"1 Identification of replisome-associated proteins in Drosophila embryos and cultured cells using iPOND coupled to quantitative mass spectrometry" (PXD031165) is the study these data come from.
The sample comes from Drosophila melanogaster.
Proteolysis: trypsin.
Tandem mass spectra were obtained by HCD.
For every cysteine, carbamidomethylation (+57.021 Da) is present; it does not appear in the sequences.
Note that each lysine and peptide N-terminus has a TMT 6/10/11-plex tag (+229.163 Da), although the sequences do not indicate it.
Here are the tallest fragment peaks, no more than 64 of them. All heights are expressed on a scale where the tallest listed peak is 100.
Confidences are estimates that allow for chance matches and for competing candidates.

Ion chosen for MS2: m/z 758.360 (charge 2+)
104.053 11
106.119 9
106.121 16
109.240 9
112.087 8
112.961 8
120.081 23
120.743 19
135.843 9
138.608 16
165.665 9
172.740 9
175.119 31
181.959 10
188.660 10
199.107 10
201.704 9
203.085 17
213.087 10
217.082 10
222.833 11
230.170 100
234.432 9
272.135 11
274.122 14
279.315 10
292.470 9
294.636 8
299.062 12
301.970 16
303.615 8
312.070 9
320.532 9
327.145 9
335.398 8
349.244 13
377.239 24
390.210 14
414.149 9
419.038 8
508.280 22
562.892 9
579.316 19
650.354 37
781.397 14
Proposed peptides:
#1 FMAAMESETNR: secure
Modified residues: only the fixed ones | Calculated monoisotopic mass: 1514.7060 Da | Matched intensity: 51% | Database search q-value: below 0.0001 | From protein: ATP-dependent chromatin assembly factor large subunit (Acf, Q9V9T4) | Position in protein: 835-845 | Protein's organism: Drosophila melanogaster | Neutral mass: 1514.705 Da | Order not fixed by the main ion series: E6-E8, T9-N10
Assigned peaks: 104.05 -> immonium M | 112.09 -> immonium R-NH3 | 120.08 -> immonium F | 175.12 -> y1 | 230.17 -> tag ion | 272.14 -> y2-NH3 | 274.12 -> int. MAA | 349.24 -> a1 | 377.24 -> b1 | 390.21 -> y3 | 508.28 -> b2 | 579.32 -> b3 | 650.35 -> b4 | 781.40 -> b5